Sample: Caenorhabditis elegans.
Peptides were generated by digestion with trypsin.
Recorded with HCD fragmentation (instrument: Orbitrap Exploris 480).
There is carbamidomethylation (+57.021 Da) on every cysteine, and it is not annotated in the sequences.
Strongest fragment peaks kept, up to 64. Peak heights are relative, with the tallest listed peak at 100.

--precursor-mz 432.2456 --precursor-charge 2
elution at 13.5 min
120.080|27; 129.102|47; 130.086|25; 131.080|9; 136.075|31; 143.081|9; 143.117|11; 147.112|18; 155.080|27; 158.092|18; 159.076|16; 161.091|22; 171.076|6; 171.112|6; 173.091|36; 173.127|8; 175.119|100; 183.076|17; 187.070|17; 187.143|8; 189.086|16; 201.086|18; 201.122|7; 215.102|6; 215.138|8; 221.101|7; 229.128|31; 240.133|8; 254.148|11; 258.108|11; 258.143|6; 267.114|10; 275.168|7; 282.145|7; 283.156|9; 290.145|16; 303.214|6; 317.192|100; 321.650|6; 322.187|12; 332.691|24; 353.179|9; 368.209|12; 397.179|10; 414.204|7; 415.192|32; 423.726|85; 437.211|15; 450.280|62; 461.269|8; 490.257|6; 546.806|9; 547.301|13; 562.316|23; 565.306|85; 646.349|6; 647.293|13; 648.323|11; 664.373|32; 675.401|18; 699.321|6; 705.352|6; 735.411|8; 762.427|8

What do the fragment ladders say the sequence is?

With a charge of 2+, the precursor at m/z 432.2456 amounts to 862.477 Da as a neutral molecule.

Take water plus a proton (19.018) as the start and read the y series from the C-terminus:
y1 147.112: +128.094 = K
y2 275.168: +128.056 = Q
y4 461.269: +186.101 = a gap (could be S + V, in either order)
y5 562.316: +101.047 = T
y6 675.401: +113.085 = L/I
y7 762.427: +87.026 = S
Last y -> MH+ (whole peptide): 101.06 = T

Together the steps give TSLT[186.101]QK, with each open stretch written as its mass. Any L could be I.

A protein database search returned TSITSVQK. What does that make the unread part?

The gap of 186.101 is SV, calculated 186.100.
Whole peptide: calculated 862.476 Da, measured 862.477.

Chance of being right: 0.99
Interpreted peaks:
129.102,y1-H2O
130.086,y1-NH3
147.112,y1
161.091,a2
171.076,b2-H2O
189.086,b2
258.143,y2-NH3
275.168,y2
423.726,precursor-NH3 2+
461.269,y4
562.316,y5
675.401,y6
762.427,y7